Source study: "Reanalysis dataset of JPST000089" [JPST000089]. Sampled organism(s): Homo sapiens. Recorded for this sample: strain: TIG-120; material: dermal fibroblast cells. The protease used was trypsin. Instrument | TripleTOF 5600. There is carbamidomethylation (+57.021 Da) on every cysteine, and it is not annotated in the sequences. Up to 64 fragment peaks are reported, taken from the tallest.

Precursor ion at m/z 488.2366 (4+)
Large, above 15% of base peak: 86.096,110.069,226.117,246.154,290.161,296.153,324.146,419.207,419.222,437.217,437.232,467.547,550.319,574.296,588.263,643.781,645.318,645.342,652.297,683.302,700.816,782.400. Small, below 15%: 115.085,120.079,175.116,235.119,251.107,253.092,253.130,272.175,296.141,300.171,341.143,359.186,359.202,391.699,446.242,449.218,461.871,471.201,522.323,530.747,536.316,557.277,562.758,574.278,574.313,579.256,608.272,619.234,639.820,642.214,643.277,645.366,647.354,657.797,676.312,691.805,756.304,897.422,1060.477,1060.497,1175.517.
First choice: HWILPQDYDHAQAEAR (prob. 0.99)
Molecular formula: C87H124N26O26
Mass error: -0.4 ppm
Share of listed intensity explained: 70%
From protein: Reticulocalbin-1 (RCN1, Q15293)
Residues: 271-286
Protein's organism: Homo sapiens
Neutral mass: 1948.917 Da
Order taken from the database: H1-W2, A13-E14
Peak annotations: 175.116 y1 | 246.154 y2 | 446.242 y4 | 574.296 y5 | 645.342 y6 | 782.400 y7 | 391.699 y7^2+ | 897.422 y8 | 449.218 y8^2+ | 1060.477 y9 | 530.747 y9^2+ | 1175.517 y10 | 588.263 y10^2+ | 652.297 y11^2+ | 700.816 y12^2+ | 467.547 y12^3+ | 324.146 b2 | 437.232 b3 | 550.319 b4 | 647.354 b5 | 557.277 y5-NH3 | 579.256 y10-H2O^2+ | 643.277 y11-H2O^2+ | 643.781 y11-NH3^2+ | 691.805 y12-H2O^2+ | 419.222 b3-H2O | 437.217 b7-NH3^2+ | 296.153 a2 | 522.323 a4 | 272.175 internal WI-CO | 300.171 internal WI | 756.304 internal PQDYDH | 86.096 Imm-L/I | 110.069 Imm-H